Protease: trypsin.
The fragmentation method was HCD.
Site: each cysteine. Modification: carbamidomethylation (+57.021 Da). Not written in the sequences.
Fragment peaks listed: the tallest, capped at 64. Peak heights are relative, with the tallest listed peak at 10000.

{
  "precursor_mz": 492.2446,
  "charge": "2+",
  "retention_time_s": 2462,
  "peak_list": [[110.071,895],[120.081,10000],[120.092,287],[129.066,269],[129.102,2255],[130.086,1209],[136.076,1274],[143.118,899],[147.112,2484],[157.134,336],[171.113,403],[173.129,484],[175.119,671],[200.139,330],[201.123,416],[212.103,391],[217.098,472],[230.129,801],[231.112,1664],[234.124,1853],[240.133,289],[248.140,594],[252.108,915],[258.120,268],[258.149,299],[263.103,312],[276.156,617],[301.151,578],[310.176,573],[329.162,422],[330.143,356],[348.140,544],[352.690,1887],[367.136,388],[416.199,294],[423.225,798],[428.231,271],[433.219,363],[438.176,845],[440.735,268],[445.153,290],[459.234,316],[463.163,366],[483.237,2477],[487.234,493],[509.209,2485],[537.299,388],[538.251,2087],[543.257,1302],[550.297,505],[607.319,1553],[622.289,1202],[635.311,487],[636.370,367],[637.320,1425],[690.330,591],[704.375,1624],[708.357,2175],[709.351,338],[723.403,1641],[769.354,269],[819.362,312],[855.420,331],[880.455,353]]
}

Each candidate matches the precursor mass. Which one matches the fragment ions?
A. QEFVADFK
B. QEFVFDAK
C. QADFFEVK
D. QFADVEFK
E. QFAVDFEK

The peptide is QFAVDFEK (E). Matched ions (b and y): 2 for A, 2 for B, 2 for C, 5 for D and 7 for E.

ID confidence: 0.99
Ion assignments:
120.081 → imm. F
147.112 → y1
483.237 → p-18^2+
129.102 → y1-18
708.357 → y6
538.251 → y4
637.320 → y5
543.257 → b5-18
130.086 → y1-17
143.118 → internal AV-28
423.225 → y3
276.156 → y2
248.140 → a2
690.330 → b6-18
329.162 → b3-18
171.113 → internal AV
330.143 → b3-17
855.420 → y7
263.103 → internal DF
819.362 → b7-18
428.231 → b4-18